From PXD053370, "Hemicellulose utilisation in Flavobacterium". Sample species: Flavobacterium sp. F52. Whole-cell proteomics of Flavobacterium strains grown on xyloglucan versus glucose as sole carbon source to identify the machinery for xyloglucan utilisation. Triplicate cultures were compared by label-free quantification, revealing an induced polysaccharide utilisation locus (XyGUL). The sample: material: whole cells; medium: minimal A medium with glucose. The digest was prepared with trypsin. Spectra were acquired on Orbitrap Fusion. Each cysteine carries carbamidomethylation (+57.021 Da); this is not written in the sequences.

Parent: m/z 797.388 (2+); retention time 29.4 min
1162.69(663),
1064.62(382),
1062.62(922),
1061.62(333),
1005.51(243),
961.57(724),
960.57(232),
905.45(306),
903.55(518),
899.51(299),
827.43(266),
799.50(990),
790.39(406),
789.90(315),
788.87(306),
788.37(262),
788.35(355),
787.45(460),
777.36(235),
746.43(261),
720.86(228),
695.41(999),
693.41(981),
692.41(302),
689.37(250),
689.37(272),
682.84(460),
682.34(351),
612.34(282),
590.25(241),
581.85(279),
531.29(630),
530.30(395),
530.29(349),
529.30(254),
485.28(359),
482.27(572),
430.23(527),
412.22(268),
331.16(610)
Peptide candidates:
* TEMEVVKELASDDK [90%]
Molecular formula: C66H112N16O27S
Calculated mass: 1592.7604 Da
Explained intensity: 13%
Stretches of unproven order: T1-E2, M3-V5, E8-K14
Peak annotations:
777.36 y7
905.45 y8
682.34 y12^2
590.25 b5
788.37 p-H2O^2
788.87 p-NH3^2
682.84 y12^2 13C